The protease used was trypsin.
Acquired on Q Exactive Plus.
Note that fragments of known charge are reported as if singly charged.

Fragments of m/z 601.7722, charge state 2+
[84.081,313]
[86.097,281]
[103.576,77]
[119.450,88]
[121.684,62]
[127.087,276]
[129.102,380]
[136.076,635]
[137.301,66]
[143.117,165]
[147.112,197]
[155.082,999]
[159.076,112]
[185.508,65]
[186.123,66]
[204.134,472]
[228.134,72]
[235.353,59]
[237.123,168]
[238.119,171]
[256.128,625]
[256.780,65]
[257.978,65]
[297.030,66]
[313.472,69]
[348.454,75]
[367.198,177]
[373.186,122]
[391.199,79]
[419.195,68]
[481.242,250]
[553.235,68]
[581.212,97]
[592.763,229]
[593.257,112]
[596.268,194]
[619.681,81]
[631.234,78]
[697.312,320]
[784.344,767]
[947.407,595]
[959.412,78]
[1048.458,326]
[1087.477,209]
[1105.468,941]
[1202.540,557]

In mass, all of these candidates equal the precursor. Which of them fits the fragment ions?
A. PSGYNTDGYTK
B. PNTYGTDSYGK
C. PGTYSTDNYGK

The answer is C.

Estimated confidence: 99%
Fragment annotation: [(84.081, "Imm-K-NH3"), (127.087, "a2"), (129.102, "y1-H2O"), (136.076, "Imm-Y"), (147.112, "y1"), (155.082, "b2"), (159.076, "internal-GT"), (186.123, "y2-H2O"), (204.134, "y2"), (228.134, "a3"), (238.119, "b3-H2O"), (256.128, "b3"), (367.198, "y3"), (391.199, "a4"), (419.195, "b4"), (481.242, "y4"), (553.235, "y10²⁺"), (592.763, "parent-H2O²⁺"), (593.257, "parent-NH3²⁺"), (596.268, "y5"), (697.312, "y6"), (784.344, "y7"), (947.407, "y8"), (1048.458, "y9"), (1087.477, "y10-H2O"), (1105.468, "y10")]